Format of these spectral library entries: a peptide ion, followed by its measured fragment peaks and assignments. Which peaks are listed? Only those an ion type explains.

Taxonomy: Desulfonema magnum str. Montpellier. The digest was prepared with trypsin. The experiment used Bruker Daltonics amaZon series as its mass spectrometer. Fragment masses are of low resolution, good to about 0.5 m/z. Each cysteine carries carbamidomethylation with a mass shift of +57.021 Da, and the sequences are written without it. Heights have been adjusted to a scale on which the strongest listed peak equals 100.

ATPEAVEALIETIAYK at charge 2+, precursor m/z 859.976
(310.17 24%) y2
(381.26 32%) y3
(494.41 32%) y4
(551.17 5%) b6-H2O
(569.44 8%) b6
(595.26 18%) y5
(680.43 5%) b7-H2O
(698.53 8%) b7
(724.41 31%) y6
(769.42 8%) b8
(773.76 100%) y14^2
(837.53 50%) y7
(851.34 55%) precursor-H2O^2
(882.45 28%) b9
(950.68 50%) y8
(977.53 24%) b10-H2O
(995.57 50%) b10
(1124.62 24%) b11
(1207.75 5%) b12-H2O
(1225.75 31%) b12
(1226.57 8%) b12 M+1
(1302.80 4%) y12-H2O
(1320.75 23%) y12
(1321.84 16%) y12 M+1
(1338.85 6%) b13
(1409.71 19%) b14
(1572.94 20%) b15
Estimated confidence: very strong

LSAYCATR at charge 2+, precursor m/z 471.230
(172.91 12%) a2
(200.93 21%) b2
(272.01 5%) b3
(276.06 15%) y2
(335.61 5%) y5^2
(347.27 9%) y3
(407.27 9%) a4
(435.21 25%) b4
(462.30 82%) precursor-H2O^2
(507.24 67%) y4
(670.36 28%) y5
(741.34 100%) y6
(749.28 5%) b7-H2O
(828.47 18%) y7
Estimated confidence: very strong